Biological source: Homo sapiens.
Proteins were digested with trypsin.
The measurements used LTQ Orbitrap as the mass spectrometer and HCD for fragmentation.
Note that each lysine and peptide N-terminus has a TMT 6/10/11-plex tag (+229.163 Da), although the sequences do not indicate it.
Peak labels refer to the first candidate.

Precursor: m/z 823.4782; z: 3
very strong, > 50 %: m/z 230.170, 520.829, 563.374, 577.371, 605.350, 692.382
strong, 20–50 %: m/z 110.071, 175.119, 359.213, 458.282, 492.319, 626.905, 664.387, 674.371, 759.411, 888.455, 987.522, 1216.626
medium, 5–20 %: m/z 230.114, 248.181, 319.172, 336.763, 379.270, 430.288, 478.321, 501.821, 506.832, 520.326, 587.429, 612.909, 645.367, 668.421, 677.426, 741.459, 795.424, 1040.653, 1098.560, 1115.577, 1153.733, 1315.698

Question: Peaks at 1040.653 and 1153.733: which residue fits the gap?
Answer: The difference is 113.080, which corresponds to leucine or isoleucine (L/I), residue mass 113.084.

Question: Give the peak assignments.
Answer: 175.119 [y1] | 319.172 [y3] | 645.367 [y7] | 759.411 [y8] | 888.455 [y9] | 987.522 [y10] | 1115.577 [y11] | 1216.626 [y12] | 1315.698 [y13] | 587.429 [b1] | 379.270 [b3^2] | 492.319 [b5^2] | 1040.653 [b6] | 520.829 [b6^2] | 1153.733 [b7] | 577.371 [b7^2] | 626.905 [b8^2] | 677.426 [b9^2] | 741.459 [b10^2] | 1098.560 [y11-NH3] | 668.421 [b9-H2O^2] | 230.114 [int. TQ] | 230.170 [cleaved tag]

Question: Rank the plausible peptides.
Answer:
* KIGPEGLVTQVENGGVLGSR, probability 99%